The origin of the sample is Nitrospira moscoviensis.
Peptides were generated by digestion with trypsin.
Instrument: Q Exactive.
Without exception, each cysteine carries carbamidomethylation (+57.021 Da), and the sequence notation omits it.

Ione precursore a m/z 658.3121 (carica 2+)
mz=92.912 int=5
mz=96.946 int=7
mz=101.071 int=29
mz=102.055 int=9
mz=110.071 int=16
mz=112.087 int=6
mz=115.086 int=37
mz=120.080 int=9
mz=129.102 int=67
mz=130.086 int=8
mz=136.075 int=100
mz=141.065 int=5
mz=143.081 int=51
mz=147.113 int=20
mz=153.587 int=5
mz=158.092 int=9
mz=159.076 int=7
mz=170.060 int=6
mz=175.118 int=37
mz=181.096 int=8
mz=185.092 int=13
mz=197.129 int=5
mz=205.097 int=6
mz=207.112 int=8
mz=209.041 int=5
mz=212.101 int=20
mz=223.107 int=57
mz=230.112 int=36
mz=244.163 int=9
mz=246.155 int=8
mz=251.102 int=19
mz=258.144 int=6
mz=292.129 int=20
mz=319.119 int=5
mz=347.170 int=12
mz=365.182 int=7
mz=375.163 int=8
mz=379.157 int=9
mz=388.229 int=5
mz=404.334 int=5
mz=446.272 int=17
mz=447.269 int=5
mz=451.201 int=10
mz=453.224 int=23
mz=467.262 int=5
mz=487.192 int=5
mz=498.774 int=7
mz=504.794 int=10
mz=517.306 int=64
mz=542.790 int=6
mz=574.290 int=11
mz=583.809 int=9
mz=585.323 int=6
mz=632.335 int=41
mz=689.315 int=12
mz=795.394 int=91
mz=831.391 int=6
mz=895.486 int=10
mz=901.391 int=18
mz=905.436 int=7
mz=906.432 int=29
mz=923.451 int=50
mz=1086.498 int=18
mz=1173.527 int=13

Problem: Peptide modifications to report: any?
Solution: No, nothing to report.

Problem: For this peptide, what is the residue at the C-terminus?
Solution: Arginine (R).

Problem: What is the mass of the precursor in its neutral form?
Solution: Subtract 1.00728 from the m/z and multiply the result by 2: 1314.610 Da.

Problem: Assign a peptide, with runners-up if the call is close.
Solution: AASYQYDASLAR (high)

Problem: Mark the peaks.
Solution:
- y1, 175.118
- y2, 246.155
- y4, 446.272
- y5, 517.306
- y6, 632.335
- y7, 795.394
- y8, 923.451
- b2, 143.081
- b3, 230.112
- y1-17, 158.092
- y8-18, 905.436
- y8-17, 906.432
- y8-18^2+, 453.224
- b3-18, 212.101
- b4-18, 375.163
- a2, 115.086
- int(AS-18), 141.065
- int(AS), 159.076
- int(SY-28), 223.107
- int(SY), 251.102
- int(YQ), 292.129
- int(SYQ), 379.157
- imm Q, 101.071
- imm R-17, 112.087
- imm Y, 136.075

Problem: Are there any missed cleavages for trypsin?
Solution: Count: 0.

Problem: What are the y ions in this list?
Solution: y1, y2, y4, y5, y6, y7 and y8.

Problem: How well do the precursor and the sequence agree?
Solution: The calculated m/z comes out at 658.3175, for an error of -8.2 ppm.